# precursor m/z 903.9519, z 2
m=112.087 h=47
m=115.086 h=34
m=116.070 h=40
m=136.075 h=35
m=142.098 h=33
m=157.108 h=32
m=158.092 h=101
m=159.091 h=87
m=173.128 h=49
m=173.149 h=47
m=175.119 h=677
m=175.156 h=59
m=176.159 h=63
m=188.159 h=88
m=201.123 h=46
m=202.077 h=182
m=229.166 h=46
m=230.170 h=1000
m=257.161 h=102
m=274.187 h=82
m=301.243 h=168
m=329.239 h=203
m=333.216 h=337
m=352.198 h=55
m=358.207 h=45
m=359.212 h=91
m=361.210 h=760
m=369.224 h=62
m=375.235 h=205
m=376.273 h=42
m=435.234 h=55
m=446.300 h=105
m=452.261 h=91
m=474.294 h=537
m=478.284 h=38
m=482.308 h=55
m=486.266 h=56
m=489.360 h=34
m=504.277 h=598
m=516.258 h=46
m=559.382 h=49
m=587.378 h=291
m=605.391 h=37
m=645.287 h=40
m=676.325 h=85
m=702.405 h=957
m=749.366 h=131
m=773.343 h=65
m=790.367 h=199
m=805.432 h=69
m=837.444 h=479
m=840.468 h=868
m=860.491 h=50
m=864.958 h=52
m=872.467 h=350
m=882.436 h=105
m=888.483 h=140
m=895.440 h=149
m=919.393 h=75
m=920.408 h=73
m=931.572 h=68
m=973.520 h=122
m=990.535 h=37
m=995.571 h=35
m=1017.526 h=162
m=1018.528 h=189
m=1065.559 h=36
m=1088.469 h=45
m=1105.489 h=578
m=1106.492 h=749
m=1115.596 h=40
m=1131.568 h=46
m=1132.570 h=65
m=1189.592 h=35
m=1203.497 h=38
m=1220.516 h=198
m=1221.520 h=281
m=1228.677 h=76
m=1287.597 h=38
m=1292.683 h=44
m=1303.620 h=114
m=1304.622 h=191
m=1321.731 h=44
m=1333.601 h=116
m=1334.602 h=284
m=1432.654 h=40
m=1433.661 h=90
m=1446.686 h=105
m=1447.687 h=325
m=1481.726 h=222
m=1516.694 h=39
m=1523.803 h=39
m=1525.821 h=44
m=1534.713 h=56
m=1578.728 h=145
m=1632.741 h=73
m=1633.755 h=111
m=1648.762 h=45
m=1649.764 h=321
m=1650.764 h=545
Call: [TMT6plex]-MLLDWENGDETVR (high)
PTMs: a TMT 6/10/11-plex tag on the N-terminus
Error: +4.0 ppm
Intensity explained: 58%
Fragment assignments: imm R-NH3 at 112.087, y1-H2O at 157.108, y1-NH3 at 158.092, imm W at 159.091, internal-TV-CO at 173.128, y1 at 175.119, internal-TV at 201.123, tag ion at 230.170, y2-NH3 at 257.161, y2 at 274.187, a1 at 333.216, y3-NH3 at 358.207, b1 at 361.210, y3 at 375.235, a2 at 446.300, b2 at 474.294, y4-H2O at 486.266, y4 at 504.277, a3 at 559.382, b3 at 587.378, y6 at 676.325, b4 at 702.405, y7-NH3 at 773.343, y7 at 790.367, a5 at 860.491, b5 at 888.483, parent-NH3++ at 895.440, b6 at 1017.526, b6 isotope at 1018.528, y9-NH3 at 1088.469, y9 at 1105.489, y9 isotope at 1106.492, b7 at 1131.568, y10-NH3 at 1203.497, y10 at 1220.516, y10 isotope at 1221.520, b9 at 1303.620, y11 at 1333.601, b10 at 1432.654, y12 at 1446.686, b11-NH3 at 1516.694

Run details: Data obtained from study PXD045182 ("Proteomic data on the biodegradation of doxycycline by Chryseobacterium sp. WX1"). Sample: Chryseobacterium sp. P567. Recorded for this sample: strain: WX1; material: cells; time: 24 h; medium: doxycycline degradation medium. The peptides come from proteins digested with trypsin. Instrument: Orbitrap Exploris 480 (fragmentation by HCD).